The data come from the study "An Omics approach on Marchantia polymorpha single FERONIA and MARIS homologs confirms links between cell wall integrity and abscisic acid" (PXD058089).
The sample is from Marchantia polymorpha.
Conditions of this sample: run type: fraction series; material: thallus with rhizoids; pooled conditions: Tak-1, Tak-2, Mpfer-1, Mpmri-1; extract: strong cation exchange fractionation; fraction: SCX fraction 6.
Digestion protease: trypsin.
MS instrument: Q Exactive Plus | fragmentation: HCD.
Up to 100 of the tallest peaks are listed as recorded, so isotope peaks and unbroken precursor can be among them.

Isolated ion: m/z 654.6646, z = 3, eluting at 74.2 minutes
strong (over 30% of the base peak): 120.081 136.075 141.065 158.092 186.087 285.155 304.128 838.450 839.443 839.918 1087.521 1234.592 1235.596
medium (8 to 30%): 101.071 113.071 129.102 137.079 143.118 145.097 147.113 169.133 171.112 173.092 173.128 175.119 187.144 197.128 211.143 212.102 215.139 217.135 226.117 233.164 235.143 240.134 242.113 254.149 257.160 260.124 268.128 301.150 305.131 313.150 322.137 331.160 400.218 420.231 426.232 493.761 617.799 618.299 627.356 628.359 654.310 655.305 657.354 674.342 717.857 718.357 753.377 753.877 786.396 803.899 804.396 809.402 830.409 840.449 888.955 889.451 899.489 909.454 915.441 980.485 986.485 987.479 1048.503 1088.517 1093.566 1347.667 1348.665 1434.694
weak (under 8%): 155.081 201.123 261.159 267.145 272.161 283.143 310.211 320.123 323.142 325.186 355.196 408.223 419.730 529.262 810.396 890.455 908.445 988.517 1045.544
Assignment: NAVATASIFTAEEKEVN(-nh3)GK (70%) or another sequence or form (30%)
Precursor neutral mass: 1960.972 Da
Fragment matches:
- 147.11: y1
- 301.15: y3
- 400.22: y4
- 529.26: y5
- 657.35: y6
- 786.40: y7
- 915.44: y8
- 986.49: y9
- 1087.52: y10
- 1234.59: y11
- 617.80: y11++
- 1347.67: y12
- 674.34: y12++
- 717.86: y13++
- 753.38: y14++
- 803.90: y15++
- 888.96: y17++
- 186.09: b2
- 285.16: b3
- 908.45: b18++
- 129.10: y1-H2O
- 830.41: y16-H2O++
- 267.15: b3-H2O
- 268.13: b3-NH3
- 158.09: a2
- 257.16: a3
- 143.12: AV-CO internal
- 145.10: AT-CO internal
- 155.08: AT-H2O internal
- 171.11: AV internal
- 173.09: AT internal
- 173.13: SI-CO internal
- 201.12: SI internal
- 233.16: IF-CO internal
- 242.11: TAS-H2O internal
- 254.15: VAT-H2O internal
- 260.12: TAS internal
- 261.16: IF internal
- 272.16: VAT internal
- 331.16: ATAS internal
- 120.08: imm(F)
- 618.30: y11++ iso1
- 718.36: y13++ iso1
- 753.88: y14++ iso1
- 804.40: y15++ iso1
- 889.45: y17++ iso1
- 1088.52: y10 iso1
- 1235.60: y11 iso1
- 1348.67: y12 iso1